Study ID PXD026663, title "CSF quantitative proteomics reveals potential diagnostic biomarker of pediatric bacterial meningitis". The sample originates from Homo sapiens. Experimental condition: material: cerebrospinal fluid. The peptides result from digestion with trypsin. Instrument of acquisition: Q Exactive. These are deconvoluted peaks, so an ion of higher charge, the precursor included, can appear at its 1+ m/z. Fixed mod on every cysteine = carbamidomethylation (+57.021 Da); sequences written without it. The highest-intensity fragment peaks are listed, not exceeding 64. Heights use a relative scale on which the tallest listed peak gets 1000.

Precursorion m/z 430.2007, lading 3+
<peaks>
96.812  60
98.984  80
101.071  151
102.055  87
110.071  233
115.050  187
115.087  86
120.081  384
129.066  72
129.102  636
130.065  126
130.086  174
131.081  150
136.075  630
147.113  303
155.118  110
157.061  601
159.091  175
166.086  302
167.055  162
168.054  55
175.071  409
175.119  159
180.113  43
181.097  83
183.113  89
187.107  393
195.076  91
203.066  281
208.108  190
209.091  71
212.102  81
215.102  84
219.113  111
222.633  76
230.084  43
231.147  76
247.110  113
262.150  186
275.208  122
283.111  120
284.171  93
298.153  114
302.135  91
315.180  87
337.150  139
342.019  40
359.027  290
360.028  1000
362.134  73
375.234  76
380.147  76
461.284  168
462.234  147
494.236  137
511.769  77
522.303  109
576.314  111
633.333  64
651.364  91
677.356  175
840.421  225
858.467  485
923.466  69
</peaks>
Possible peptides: {"SDVM[Oxidation]YTDWKK": "high, 99%"}
Modifications: oxidation on M4 | Calculated mass: 1287.5805 Da | Bonds covered: 8 of 9 | Source protein: Alpha-1-acid glycoprotein 2 (ORM2, P19652)
Peaks accounted for: 129.102 (y1-18), 130.086 (y1-17), 136.075 (Imm-Y), 147.113 (y1), 159.091 (Imm-W), 175.071 (a2), 203.066 (b2), 222.633 (y3-17(2+)), 231.147 (y3(2+)), 275.208 (y2), 302.135 (b3), 362.134 (internal YTD-18), 380.147 (internal YTD), 461.284 (y3), 462.234 (y7-64(2+)), 494.236 (y7(2+)), 576.314 (y4), 677.356 (y5), 840.421 (y6), 923.466 (y7-64)